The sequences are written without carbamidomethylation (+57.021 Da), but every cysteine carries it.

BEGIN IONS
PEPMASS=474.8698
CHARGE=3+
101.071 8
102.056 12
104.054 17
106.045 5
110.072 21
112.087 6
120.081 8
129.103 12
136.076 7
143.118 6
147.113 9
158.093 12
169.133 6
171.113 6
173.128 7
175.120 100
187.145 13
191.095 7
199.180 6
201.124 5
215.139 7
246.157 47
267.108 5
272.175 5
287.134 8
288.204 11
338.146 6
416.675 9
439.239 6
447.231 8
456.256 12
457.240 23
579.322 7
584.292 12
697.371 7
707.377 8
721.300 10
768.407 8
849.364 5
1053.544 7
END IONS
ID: DSEEIQYMHDR
Confidence: high, 90%
Mass error: -0.4 ppm
Bond coverage: 3 of 10
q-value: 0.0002
Organism: Streptomyces rimosus
Observed mass: 1421.588 Da
Order taken from the database: D1-I5, Y7-D10
Annotated peaks: 175.120 = y1 | 721.300 = y5 | 849.364 = y6 | 158.093 = y1-17 | 416.675 = y6-17(2+) | 101.071 = Imm-Q | 102.056 = Imm-E | 104.054 = Imm-M | 110.072 = Imm-H | 112.087 = Imm-R-17 | 136.076 = Imm-Y

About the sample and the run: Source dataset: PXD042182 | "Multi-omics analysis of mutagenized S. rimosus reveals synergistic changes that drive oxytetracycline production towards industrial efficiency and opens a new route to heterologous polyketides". The sample under study is from Streptomyces rimosus subsp. rimosus. Sample details: material: cells. Digest: trypsin. The instrument in this experiment was Q Exactive HF. Note that fragments of known charge are reported as if singly charged.